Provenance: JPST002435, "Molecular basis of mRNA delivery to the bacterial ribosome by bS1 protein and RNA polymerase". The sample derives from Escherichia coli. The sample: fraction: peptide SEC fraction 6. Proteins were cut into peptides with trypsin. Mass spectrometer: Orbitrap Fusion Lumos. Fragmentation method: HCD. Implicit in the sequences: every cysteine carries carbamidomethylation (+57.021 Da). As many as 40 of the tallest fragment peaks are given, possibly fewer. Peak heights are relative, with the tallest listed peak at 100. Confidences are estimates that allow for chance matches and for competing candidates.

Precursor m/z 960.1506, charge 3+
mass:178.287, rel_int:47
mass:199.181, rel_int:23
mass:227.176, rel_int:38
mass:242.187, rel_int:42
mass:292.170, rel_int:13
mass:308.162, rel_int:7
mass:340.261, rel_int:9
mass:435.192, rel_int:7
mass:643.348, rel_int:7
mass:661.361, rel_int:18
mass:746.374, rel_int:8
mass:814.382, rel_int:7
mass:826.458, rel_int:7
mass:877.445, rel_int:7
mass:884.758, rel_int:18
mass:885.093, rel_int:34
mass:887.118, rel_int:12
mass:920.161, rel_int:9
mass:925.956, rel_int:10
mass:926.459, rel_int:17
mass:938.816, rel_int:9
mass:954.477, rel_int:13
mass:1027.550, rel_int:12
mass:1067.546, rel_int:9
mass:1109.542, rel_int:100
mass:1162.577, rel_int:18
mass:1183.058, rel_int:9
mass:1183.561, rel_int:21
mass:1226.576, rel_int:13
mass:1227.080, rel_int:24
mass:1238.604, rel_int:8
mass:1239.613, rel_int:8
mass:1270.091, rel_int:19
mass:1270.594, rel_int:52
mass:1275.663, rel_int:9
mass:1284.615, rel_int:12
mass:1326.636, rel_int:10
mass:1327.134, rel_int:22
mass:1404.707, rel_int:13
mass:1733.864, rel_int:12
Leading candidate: unassigned